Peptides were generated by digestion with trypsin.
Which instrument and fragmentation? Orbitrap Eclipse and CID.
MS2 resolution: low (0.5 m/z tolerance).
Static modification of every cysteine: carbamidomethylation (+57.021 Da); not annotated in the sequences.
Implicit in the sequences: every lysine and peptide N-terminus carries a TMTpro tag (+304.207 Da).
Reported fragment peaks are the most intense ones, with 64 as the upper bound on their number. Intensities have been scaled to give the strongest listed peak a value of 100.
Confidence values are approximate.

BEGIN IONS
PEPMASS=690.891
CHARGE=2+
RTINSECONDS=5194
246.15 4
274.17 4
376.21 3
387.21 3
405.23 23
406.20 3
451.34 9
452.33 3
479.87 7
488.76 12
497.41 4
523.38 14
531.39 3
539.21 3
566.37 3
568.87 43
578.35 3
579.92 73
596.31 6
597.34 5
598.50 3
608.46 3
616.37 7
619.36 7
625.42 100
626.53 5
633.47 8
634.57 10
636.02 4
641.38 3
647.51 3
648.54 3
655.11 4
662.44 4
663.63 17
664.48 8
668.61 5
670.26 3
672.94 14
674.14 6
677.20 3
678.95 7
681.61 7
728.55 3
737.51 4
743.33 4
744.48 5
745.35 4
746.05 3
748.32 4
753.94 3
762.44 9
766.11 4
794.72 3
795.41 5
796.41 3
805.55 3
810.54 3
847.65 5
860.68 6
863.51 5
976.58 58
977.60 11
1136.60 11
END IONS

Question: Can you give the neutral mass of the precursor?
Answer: 1379.767 Da = 2 × (m/z − 1.00728).

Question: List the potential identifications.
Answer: QSLETICLL [99%]

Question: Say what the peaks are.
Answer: y3+ +CLL = 405.23 | y5+ +TI = 619.36 | y6+ +E = 748.32 | b3+ +QSL = 633.47 | b4+ +E = 762.44 | b5+ +T = 863.51 | b6+ +I = 976.58 | b7+ +C = 1136.60 | y3-H2O+ = 387.21 | b3-NH3+ = 616.37 | b4-H2O+ = 744.48 | y3+ isotope = 406.20 | b6+ isotope = 977.60

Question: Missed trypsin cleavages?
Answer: None.

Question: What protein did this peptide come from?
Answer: Serine/threonine-protein phosphatase PP1-alpha catalytic subunit (PPP1CA, P62136), residues 99 to 107 (not unique: other genes encoding it, 2).